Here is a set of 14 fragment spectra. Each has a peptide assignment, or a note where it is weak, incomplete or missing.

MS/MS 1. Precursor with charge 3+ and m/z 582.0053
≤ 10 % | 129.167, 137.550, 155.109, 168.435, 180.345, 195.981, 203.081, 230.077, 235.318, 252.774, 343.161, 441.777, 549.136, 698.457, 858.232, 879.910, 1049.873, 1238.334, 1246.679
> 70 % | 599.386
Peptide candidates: {"DNILVYVTQVPTLLR": 0.90}
Mods: none | Residues whose order the peaks leave open: D1-N2, L4-Q9, P11-R15
Assigned peaks:
599.386 → y5
698.457 → y6
230.077 → b2
343.161 → b3

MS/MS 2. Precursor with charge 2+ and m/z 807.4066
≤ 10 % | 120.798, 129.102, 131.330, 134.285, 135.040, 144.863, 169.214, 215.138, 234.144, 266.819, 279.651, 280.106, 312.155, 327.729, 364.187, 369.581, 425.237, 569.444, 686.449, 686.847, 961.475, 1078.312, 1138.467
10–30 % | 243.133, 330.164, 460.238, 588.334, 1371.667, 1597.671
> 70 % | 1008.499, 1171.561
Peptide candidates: {"LESIYGSFEKPSEK": 0.90}
Mods: none | Residues whose order the peaks leave open: L1-E2, G6-E9, P11-K14
Assigned peaks:
460.238 → y4
588.334 → y5
1008.499 → y9
1171.561 → y10
1371.667 → y12
243.133 → b2
330.164 → b3
129.102 → y1-18
312.155 → b3-18
425.237 → b4-18
215.138 → a2
364.187 → int SIY

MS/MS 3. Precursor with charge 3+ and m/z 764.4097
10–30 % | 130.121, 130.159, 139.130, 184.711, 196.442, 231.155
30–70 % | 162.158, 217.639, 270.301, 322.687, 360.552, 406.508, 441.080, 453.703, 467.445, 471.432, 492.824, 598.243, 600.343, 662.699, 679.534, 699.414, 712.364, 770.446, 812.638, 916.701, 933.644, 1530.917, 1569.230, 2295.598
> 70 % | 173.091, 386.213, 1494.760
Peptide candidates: {"TALAGGLNVANTETAHAVTIPGGR": 0.90}
Mods: none | Residues whose order the peaks leave open: T1-A2, L3-V9, N11-H16, T19-I20, P21-R24
Assigned peaks:
386.213 → y4
600.343 → y6
699.414 → y7
770.446 → y8
712.364 → y14^2+
1494.760 → y15
173.091 → b2

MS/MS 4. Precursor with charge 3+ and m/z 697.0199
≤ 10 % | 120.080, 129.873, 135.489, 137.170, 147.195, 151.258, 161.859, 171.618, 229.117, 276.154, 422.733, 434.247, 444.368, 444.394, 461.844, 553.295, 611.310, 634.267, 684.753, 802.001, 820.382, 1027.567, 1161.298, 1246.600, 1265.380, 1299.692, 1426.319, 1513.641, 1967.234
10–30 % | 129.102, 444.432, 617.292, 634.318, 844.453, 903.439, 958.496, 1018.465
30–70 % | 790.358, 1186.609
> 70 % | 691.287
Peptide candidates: {"KYLDNPLNIDLVGDQDEK": 0.99}
Mods: none | Residues whose order the peaks leave open: K1-N5, P6-L7, D14-D16, E17-K18
Assigned peaks:
276.154 → y2
634.267 → y5
691.287 → y6
790.358 → y7
903.439 → y8
1018.465 → y9
634.318 → b5
844.453 → b7
422.733 → b7^2+
958.496 → b8
1186.609 → b10
1299.692 → b11
129.102 → y1-18
617.292 → b5-17
229.117 → int LD
553.295 → int PLNID

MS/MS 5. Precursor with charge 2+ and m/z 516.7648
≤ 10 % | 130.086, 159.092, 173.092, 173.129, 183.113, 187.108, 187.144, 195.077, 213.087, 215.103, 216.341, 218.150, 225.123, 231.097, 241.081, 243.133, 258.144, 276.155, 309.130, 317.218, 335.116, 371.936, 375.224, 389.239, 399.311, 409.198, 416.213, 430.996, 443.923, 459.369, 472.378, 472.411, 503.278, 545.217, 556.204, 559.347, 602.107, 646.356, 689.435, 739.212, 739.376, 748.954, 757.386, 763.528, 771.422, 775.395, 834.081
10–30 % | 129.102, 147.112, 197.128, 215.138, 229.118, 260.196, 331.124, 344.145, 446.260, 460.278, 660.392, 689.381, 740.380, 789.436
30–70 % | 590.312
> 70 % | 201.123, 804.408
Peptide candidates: {"DLDVSQDLK": 0.99}
Mods: none | Residues whose order the peaks leave open: D1-L2
Assigned peaks:
147.112 → y1
260.196 → y2
375.224 → y3
503.278 → y4
590.312 → y5
689.381 → y6
804.408 → y7
229.118 → b2
344.145 → b3
129.102 → y1-18
130.086 → y1-17
201.123 → a2
187.108 → int VS
215.103 → int DV
331.124 → int SQD

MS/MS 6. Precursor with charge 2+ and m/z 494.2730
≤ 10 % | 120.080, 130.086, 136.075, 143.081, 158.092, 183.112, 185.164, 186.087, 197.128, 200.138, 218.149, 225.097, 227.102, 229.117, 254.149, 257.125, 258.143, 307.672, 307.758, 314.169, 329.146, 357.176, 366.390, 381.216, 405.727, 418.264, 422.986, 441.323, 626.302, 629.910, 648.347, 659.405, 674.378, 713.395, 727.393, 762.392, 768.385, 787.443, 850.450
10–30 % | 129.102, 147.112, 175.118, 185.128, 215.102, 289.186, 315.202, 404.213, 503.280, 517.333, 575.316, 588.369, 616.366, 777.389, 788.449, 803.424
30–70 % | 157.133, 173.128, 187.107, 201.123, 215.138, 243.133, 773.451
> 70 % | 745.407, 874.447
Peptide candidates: {"IEEIVDAAK": 0.99}
Mods: none | Residues whose order the peaks leave open: none
Assigned peaks:
147.112 → y1
218.149 → y2
289.186 → y3
404.213 → y4
503.280 → y5
616.366 → y6
745.407 → y7
874.447 → y8
243.133 → b2
129.102 → y1-18
130.086 → y1-17
200.138 → y2-18
201.123 → y2-17
727.393 → y7-18
215.138 → a2
143.081 → int AA
187.107 → int VD-28
215.102 → int VD
357.176 → int VDAA

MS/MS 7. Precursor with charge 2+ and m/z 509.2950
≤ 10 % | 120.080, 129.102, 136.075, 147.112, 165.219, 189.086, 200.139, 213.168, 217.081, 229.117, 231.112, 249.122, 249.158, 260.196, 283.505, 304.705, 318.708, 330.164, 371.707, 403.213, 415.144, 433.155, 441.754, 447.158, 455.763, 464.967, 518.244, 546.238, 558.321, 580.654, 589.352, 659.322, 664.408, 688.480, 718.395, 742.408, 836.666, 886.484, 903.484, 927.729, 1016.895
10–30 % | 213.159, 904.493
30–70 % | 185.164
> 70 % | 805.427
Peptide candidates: {"IVSESEILK": 0.99}
Mods: none | Protein: Protein mago nashi homolog (MAGO, O23676) | Residues whose order the peaks leave open: S5-I7
Assigned peaks:
147.112 → y1
260.196 → y2
589.352 → y5
718.395 → y6
805.427 → y7
403.213 → y7^2+
904.493 → y8
213.159 → b2
129.102 → y1-18
886.484 → y8-18
185.164 → a2
189.086 → int SE-28
217.081 → int SE
330.164 → int SEI
433.155 → int SESE

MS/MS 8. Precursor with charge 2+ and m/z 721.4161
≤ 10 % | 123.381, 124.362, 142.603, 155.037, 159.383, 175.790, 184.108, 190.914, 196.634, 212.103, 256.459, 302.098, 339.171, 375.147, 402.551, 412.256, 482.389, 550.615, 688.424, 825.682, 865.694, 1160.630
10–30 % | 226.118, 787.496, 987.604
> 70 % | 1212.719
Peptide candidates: {"QTPQTVVSDLLIK": 0.90}
Mods: none | Protein: Ankyrin repeat family protein (At3g04140, Q9M8X0) | Residues whose order the peaks leave open: Q1-T2, P3-Q4, T5-V6, S8-K13
Assigned peaks:
688.424 → y6
787.496 → y7
987.604 → y9
1212.719 → y11
212.103 → b2-18
226.118 → int PQ

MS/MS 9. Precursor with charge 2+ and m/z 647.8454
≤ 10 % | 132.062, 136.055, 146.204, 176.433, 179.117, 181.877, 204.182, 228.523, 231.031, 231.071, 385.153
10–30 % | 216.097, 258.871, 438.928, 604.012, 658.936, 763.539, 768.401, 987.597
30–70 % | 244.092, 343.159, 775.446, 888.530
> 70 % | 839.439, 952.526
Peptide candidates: {"NEVLAALYM(ox)VR": 0.90}
Mods: oxidation on M9 | Residues whose order the peaks leave open: N1-E2, A6-R11
Assigned peaks:
768.401 → y6
839.439 → y7
952.526 → y8
244.092 → b2
343.159 → b3
775.446 → y7-64
888.530 → y8-64
987.597 → y9-64
216.097 → a2

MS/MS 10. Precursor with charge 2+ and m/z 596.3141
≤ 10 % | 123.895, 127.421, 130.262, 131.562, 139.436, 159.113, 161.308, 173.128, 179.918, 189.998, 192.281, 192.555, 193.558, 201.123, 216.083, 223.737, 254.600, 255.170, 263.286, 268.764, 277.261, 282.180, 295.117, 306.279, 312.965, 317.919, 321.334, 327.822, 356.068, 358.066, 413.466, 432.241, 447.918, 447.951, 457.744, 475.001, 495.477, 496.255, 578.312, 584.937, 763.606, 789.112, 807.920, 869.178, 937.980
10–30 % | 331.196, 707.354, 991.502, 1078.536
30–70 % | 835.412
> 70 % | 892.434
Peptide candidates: {"LSVGGASSTTPSK": 0.99}
Mods: none | Residues whose order the peaks leave open: G5-A6, S7-T9, P11-K13
Assigned peaks:
331.196 → y3
432.241 → y4
707.354 → y7
835.412 → y9
892.434 → y10
991.502 → y11
496.255 → y11^2+
1078.536 → y12
201.123 → b2
282.180 → b3-18
173.128 → a2

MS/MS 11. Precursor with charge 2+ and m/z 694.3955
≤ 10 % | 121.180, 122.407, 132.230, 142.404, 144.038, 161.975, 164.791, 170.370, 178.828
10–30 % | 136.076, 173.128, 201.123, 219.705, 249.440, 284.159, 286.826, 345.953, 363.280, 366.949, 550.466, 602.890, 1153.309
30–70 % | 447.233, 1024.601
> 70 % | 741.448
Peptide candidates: {"SLYPSVPSPLLSK": 0.90}
Mods: none | Residues whose order the peaks leave open: S1-L2, P4-V6, P7-K13
Assigned peaks:
741.448 → y7
1024.601 → y10
201.123 → b2
173.128 → a2
284.159 → int PSV
136.076 → immonium Y

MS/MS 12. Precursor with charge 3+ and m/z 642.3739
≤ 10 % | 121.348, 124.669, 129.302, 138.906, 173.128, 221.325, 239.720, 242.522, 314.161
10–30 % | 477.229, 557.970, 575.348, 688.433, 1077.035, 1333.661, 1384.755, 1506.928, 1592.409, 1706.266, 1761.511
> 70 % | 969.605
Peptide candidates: {"SQIGLVTQEPALLSLSIR": 0.60, "something else": 0.40}
Assigned peaks:
575.348 → y5
688.433 → y6
969.605 → y9

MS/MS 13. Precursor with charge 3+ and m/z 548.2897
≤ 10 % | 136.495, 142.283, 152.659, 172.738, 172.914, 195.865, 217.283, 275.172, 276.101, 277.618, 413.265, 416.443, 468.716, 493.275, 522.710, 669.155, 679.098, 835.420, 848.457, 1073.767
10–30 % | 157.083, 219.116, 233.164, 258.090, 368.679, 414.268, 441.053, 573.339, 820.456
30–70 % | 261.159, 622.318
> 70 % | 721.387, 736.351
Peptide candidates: {"GEHEVIASEPKYRK": 0.60, "something else": 0.40}
Assigned peaks:
820.456 → y6
736.351 → b7
368.679 → b7^2+

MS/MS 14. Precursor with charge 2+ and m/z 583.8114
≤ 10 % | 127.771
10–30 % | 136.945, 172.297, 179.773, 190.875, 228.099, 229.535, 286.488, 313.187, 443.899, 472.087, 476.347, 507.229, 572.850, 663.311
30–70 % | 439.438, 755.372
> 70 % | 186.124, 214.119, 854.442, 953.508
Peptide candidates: {"NVVVAFDQFK": 0.90}
Mods: none | Residues whose order the peaks leave open: N1-V2, A5-K10
Assigned peaks:
755.372 → y6
854.442 → y7
953.508 → y8
214.119 → b2
313.187 → b3
186.124 → a2

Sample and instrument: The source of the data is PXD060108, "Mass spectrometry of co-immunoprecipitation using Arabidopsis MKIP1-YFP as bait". Species: Arabidopsis thaliana. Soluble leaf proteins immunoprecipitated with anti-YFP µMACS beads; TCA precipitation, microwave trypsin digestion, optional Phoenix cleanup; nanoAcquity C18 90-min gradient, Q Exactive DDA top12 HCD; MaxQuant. Digestion of the proteins employed trypsin. Spectrometer: Q Exactive. The peak lists were processed by MaxQuant, which moves fragments of known charge to their 1+ m/z.